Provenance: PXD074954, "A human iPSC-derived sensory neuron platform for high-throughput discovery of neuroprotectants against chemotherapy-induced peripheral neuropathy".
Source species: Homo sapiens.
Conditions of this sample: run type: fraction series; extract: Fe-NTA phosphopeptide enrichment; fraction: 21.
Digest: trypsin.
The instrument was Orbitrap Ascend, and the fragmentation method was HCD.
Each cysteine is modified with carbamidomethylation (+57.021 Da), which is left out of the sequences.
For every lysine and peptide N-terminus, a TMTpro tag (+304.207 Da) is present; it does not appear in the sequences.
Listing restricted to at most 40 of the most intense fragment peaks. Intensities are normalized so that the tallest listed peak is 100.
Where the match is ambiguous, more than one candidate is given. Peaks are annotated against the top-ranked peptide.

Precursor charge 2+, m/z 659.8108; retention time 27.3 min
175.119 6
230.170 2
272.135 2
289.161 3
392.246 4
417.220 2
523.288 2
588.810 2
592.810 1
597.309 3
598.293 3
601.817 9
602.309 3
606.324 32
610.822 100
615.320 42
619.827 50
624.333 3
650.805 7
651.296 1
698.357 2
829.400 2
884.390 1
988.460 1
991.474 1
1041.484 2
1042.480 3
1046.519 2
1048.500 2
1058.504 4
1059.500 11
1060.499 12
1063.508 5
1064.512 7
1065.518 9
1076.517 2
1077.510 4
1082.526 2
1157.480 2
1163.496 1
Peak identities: {"y1": 175.119, "y2-NH3": 272.135, "y2": 289.161, "b1": 392.246, "y3": 417.220, "b2": 523.288, "y5-H2O": 597.309, "y5-NH3": 598.293, "b3-H3PO4": 606.324, "prec-H3PO4²⁺": 610.822, "y5": 615.320, "prec-H2O²⁺": 650.805, "prec-NH3²⁺": 651.296, "y6-H3PO4": 698.357, "y7-H3PO4": 829.400, "b5-H2O": 884.390, "b7-H3PO4": 1046.519}
Best hit: SMT(ph)PTQNR
ID confidence: confident, 99%
Chemical formula: C44[13C]7H89N14[15N]2O20PS | Precursor error: -0.2 ppm | Explained intensity: 61% | Backbone bonds with an ion: 6 of 7 | Protein: Tumor necrosis factor receptor superfamily member 21 (TNFRSF21, O75509) | Taxon: Homo sapiens | Precursor neutral mass: 1317.607 Da | Stretches of unproven order: P4-T5